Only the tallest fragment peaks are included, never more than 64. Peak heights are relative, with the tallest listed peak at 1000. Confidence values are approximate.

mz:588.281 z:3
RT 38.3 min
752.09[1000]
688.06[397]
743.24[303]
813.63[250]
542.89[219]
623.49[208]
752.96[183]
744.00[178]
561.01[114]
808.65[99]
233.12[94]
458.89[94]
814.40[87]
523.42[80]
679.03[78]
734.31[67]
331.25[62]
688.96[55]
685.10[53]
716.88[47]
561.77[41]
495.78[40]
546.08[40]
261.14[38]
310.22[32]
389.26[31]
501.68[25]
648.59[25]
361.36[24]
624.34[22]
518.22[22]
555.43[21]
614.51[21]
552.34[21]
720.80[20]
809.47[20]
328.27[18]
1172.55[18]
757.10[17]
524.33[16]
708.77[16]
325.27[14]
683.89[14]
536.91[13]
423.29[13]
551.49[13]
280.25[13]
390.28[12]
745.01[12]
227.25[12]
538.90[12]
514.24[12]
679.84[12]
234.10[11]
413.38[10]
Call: M[Oxidation]IQEAEENREADALK
Conf.: 99%
Also possible: nothing close
PTMs: oxidation on M1
Theoretical neutral mass: 1761.8203 Da
Explained intensity: 60%
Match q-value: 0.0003
From protein: Chaperone protein DnaK (dnaK, Q49539)
Protein positions: 487-501
Organism: Mesomycoplasma hyopneumoniae
Precursor neutral mass: 1761.821 Da
Order taken from the database: A5-E6, N8-D12, A13-K15
Identified fragments: 233.12 [a2], 261.14 [b2], 331.25 [y3], 361.36 [a3], 389.26 [b3], 458.89 [y8++], 501.68 [y13+++], 518.22 [b4], 523.42 [y9++], 623.49 [y11++], 679.03 [y12-H2O++], 688.06 [y12++], 716.88 [b12++], 743.24 [b13-H2O++ or y13-H2O++], 752.09 [y13++], 808.65 [y14++]

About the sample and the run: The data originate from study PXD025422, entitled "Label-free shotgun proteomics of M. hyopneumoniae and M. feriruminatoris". The study covers Mesomycoplasma hyopneumoniae 232 and Mycoplasma feriruminatoris. Proteolysis was carried out with trypsin. The fragmentation method was CID, and the measurements were made on LTQ Orbitrap Velos. Low-resolution MS/MS; allow 0.5 m/z on fragment masses.